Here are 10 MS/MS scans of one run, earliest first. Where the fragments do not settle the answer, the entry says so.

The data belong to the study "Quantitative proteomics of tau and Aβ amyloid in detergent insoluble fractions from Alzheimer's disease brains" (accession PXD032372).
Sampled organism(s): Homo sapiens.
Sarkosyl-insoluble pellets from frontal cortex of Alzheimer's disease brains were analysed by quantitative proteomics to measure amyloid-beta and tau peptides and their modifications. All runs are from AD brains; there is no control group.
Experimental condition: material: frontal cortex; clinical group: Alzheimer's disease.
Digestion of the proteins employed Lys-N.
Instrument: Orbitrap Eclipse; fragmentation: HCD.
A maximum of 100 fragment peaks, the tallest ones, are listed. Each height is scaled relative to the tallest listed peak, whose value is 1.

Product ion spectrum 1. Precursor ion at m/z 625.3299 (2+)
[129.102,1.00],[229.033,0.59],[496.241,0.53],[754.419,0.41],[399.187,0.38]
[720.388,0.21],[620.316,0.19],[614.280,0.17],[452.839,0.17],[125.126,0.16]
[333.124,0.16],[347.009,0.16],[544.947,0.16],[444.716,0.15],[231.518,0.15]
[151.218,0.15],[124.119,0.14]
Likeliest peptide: KIQQQQPPPGE
Probability correct: 60%
Annotated peaks: y4 399.187, y5 496.241, b6 754.419

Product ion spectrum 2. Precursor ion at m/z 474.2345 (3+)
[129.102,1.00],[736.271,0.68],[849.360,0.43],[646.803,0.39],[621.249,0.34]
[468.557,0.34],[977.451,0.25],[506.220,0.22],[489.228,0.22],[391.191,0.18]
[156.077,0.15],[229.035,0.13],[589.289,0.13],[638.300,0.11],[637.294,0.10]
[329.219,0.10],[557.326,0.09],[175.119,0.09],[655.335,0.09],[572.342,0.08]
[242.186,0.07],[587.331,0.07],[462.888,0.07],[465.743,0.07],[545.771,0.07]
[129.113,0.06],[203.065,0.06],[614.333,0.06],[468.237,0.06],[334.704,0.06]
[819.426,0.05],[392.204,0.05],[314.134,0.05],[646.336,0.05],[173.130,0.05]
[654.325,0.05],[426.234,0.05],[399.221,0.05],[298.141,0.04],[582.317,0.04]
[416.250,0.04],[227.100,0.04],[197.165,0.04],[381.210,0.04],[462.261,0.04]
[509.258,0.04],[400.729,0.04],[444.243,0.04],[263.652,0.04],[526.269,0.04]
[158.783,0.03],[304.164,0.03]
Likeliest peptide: KDSIKLDDDSER
Probability correct: 99%
Mods: none
Explained intensity: 63%
Source protein: Cullin-associated NEDD8-dissociated protein 1 (CAND1, Q86VP6)
Protein positions: 36-47
Protein's organism: Homo sapiens
Annotated peaks: R immonium 129.113, y1 175.119, int DS 203.065, b2-NH3 227.100, int IK 242.186, y2 304.164, b3-NH3 314.134, int SIK 329.219, b6-NH3++ 334.704, y3 391.191, b7++ 400.729, a4 416.250, b4-H2O 426.234, b4 444.243, precursor-H2O+++ 468.237, precursor-NH3+++ 468.557, y8++ 489.228, y4 506.220, y9++ 545.771, b5 572.342, y10++ 589.289, y5 621.249, y11-NH3++ 638.300, y11++ 646.803, y6 736.271, y7 849.360, y8 977.451

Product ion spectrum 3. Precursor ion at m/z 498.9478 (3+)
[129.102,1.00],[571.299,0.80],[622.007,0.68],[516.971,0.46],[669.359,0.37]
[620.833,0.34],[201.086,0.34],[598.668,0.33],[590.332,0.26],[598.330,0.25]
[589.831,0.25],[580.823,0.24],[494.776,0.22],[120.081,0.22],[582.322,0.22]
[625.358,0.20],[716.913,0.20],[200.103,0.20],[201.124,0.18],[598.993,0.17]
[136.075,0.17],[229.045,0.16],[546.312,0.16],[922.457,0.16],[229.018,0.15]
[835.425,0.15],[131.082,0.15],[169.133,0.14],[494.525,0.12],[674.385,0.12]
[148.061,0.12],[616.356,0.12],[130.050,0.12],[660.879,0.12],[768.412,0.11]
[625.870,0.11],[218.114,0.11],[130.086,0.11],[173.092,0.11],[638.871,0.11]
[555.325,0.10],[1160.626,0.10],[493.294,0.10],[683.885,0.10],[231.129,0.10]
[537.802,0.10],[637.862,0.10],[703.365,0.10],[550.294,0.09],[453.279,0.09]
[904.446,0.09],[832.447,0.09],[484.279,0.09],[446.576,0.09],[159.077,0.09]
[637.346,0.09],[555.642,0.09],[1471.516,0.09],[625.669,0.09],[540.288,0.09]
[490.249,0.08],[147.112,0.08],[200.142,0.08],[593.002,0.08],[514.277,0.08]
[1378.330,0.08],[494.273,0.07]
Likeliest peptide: KKPPLLNNADSVQA
Probability correct: 90%
Mods: none
Explained intensity: 24%
Source protein: Poly [ADP-ribose] polymerase 1 (PARP1, P09874)
Protein positions: 747-760
Protein's organism: Homo sapiens
Annotated peaks: b2++ 129.102, y2-H2O 200.103, y2-NH3 201.086, y2 218.114, b8++ 453.279, b10-NH3++ 537.802, b10++ 546.312, b11-H2O++ 580.823, b11++ 589.831, b11++ M+1 590.332, b11-H2O 1160.626

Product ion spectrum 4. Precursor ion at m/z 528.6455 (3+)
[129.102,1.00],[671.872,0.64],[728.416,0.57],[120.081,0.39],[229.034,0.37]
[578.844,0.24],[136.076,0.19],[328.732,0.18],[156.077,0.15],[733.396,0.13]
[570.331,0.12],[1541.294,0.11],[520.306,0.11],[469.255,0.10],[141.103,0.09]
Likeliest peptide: KLADQSGLDVIRIR
Probability correct: 90%
Mods: none
Explained intensity: 40%
Source protein: Large ribosomal subunit protein mL43 (MRPL43, Q8N983)
Protein positions: 103-116
Protein's organism: Homo sapiens
Annotated peaks: y5++ 328.732, y10-NH3++ 570.331, y10++ 578.844, y12++ 671.872, y13++ 728.416

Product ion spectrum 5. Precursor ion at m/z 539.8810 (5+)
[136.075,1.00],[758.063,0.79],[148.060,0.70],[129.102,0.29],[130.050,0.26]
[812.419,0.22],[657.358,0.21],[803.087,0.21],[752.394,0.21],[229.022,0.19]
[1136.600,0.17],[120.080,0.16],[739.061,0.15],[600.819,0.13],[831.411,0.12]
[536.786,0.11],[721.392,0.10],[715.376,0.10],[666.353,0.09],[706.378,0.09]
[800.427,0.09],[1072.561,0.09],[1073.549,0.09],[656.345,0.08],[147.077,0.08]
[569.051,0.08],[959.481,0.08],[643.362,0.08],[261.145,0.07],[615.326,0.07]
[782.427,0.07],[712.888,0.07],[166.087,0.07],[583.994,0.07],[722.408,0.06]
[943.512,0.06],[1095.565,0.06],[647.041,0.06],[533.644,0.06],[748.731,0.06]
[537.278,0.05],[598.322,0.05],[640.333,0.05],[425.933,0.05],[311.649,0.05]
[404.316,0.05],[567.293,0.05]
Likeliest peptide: KLSRSNEKEQLQGLNDRFAGYIE
Probability correct: 90%
Mods: none
Explained intensity: 62%
Source protein: Neurofilament medium polypeptide (NEFM, P07197)
Protein positions: 95-117
Protein's organism: Homo sapiens
Annotated peaks: F immonium 120.080, y1-H2O 130.050, Y immonium 136.075, y1 148.060, y2 261.145, b9++ 536.786, b10++ 600.819, b11++ 657.358, b17+++ 666.353, b12-NH3++ 712.888, b18+++ 715.376, b12++ 721.392, b19+++ 739.061, b20+++ 758.063, y14++ 812.419, b9 1072.561, b20++ 1136.600

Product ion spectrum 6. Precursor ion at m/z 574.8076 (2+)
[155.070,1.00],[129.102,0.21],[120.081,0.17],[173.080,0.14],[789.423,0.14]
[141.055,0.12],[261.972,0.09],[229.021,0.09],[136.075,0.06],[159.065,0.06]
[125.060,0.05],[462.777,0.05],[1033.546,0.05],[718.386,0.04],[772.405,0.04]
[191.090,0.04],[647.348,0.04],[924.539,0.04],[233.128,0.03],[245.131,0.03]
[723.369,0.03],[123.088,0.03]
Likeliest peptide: KAYQGVAAPFP
Probability correct: 90%
Mods: none
Explained intensity: 22%
Source protein: Neurosecretory protein VGF (VGF, O15240)
Protein positions: 267-277
Protein's organism: Homo sapiens
Annotated peaks: F immonium 120.081, Y immonium 136.075, y2-H2O 245.131, b6 647.348, b7 718.386, b8-NH3 772.405, b8 789.423, b10 1033.546

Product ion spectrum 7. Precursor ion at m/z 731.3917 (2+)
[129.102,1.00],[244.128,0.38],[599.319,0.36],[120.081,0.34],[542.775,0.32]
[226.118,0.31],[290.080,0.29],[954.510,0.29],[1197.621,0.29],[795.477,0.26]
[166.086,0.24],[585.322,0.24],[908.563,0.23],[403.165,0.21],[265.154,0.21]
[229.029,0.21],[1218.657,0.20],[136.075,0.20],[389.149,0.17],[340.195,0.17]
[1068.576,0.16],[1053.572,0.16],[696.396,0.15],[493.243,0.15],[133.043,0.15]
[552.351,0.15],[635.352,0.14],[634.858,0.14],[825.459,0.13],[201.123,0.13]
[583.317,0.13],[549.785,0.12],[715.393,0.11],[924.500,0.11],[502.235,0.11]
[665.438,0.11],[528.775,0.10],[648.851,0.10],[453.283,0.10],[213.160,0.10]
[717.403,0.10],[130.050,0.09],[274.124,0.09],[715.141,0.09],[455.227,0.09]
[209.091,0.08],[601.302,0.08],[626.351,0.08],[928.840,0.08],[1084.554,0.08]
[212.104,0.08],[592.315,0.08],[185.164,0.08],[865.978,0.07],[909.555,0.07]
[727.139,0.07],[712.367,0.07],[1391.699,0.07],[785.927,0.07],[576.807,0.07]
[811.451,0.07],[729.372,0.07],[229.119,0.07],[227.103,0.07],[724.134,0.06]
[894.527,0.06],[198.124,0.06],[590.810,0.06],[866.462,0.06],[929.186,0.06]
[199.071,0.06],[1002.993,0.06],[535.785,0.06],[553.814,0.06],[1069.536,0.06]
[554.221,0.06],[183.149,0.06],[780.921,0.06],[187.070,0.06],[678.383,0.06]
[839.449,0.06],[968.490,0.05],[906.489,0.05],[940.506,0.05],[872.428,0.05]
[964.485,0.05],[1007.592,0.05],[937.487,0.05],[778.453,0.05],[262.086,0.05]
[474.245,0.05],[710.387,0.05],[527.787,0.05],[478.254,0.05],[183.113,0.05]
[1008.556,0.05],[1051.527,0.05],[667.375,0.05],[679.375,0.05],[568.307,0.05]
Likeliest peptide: KDPNKLVLC(+57.02)EVF
Probability correct: 99%
Mods: carbamidomethylation on C9
Explained intensity: 39%
Source protein: Glutamine synthetase (GLUL, P15104)
Protein positions: 91-102
Protein's organism: Homo sapiens
Annotated peaks: F immonium 120.081, C(cam) immonium 133.043, y1 166.086, b2-H2O 226.118, b2-NH3 227.103, b2 244.128, y2 265.154, b6-NH3++ 340.195, int C(+57.02)EV 389.149, int LC(+57.02)E 403.165, int PNKL 453.283, b4 455.227, int VLC(+57.02)E 502.235, int PNKLV 552.351, y4 554.221, b5 583.317, b10-NH3++ 590.810, b10++ 599.319, b11++ 648.851, b6-H2O 678.383, b6-NH3 679.375, b6 696.396, b7-NH3 778.453, b7 795.477, b8 908.563, b9 1068.576, b10 1197.621, y10 1218.657

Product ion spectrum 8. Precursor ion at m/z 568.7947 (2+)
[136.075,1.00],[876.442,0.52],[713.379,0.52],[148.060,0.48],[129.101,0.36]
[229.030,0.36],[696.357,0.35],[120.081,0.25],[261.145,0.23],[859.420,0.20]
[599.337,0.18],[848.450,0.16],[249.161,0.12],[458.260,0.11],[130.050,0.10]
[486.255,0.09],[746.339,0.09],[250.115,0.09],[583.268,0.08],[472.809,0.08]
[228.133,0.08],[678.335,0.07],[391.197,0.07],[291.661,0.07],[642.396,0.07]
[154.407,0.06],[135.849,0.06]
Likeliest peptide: KEDILNYLE
Probability correct: 99%
Mods: none
Explained intensity: 71%
Source protein: Lipoamide acyltransferase component of branched-chain alpha-keto acid dehydrogenase complex, mitochondrial (DBT, P11182)
Protein positions: 202-210
Protein's organism: Homo sapiens
Annotated peaks: y1-H2O 130.050, Y immonium 136.075, y1 148.060, int LN 228.133, y2 261.145, b5-NH3++ 291.661, int LNY 391.197, a4 458.260, b4 486.255, b5 599.337, b6-NH3 696.357, b6 713.379, a7 848.450, b7-NH3 859.420, b7 876.442

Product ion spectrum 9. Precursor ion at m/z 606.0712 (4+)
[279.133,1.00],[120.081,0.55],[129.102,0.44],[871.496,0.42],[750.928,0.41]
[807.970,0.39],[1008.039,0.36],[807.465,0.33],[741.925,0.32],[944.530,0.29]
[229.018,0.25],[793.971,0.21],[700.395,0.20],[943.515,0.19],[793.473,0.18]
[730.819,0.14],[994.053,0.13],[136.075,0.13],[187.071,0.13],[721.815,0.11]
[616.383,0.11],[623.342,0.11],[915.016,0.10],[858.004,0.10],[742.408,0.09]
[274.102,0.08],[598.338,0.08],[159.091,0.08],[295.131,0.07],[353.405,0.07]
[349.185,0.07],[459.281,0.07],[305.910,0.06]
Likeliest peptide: KRFGLNIDRWLTIQSGEQPY
Probability correct: 90%
Mods: none
Explained intensity: 70%
Source protein: NADH dehydrogenase [ubiquinone] iron-sulfur protein 5 (NDUFS5, O43920)
Protein positions: 8-27
Protein's organism: Homo sapiens
Annotated peaks: F immonium 120.081, Y immonium 136.075, W immonium 159.091, int GE 187.071, int SGE 274.102, y2 279.133, b11++ 700.395, b12-H2O++ 741.925, b12-NH3++ 742.408, b12++ 750.928, b13++ 807.465, b13++ M+1 807.970, b14++ 871.496, b15++ 915.016, b16++ 943.515, b8 944.530, b17++ 1008.039

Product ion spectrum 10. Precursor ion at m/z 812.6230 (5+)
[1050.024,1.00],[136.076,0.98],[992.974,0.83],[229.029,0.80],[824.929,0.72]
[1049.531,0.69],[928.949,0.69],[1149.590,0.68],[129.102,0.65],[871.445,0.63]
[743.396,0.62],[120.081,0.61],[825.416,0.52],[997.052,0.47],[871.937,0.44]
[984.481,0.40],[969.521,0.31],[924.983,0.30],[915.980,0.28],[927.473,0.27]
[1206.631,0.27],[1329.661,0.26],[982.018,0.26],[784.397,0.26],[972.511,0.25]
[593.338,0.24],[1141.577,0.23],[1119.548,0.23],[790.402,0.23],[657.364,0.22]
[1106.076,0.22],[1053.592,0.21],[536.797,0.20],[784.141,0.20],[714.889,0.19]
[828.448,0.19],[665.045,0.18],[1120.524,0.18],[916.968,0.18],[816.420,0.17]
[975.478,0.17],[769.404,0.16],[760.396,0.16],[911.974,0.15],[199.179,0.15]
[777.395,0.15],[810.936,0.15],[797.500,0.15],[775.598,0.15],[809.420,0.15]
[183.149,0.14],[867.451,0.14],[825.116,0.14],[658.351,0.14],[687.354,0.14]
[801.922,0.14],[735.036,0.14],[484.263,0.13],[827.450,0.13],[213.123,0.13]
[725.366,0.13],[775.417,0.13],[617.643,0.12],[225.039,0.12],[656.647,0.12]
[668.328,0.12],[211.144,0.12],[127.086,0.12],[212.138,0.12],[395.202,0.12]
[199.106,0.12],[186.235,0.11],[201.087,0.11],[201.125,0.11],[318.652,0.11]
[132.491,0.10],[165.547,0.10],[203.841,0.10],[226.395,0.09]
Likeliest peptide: KRNDFQLIGIQDGYLSLLQDSGEVREDLRLPEGDLG
Probability correct: 90%
Mods: none
Explained intensity: 51%
Source protein: Eukaryotic translation initiation factor 5A-1 (EIF5A, P63241)
Protein positions: 85-120
Protein's organism: Homo sapiens
Annotated peaks: F immonium 120.081, Y immonium 136.076, int LP-CO 183.149, int LS 201.125, int LP 211.144, b6++ 395.202, b9++ 536.797, b10++ 593.338, b11++ 657.364, b12++ 714.889, b13++ 743.396, y14-H2O++ 790.402, b14-NH3++ 816.420, b14++ 824.929, y16++ 871.445, b16-H2O++ 915.980, b16++ 924.983, y17++ 928.949, y9 969.521, b17-H2O++ 972.511, y18-NH3++ 984.481, y18++ 992.974, y19++ 1049.531, y19++ M+1 1050.024, y20++ 1106.076, y21++ 1149.590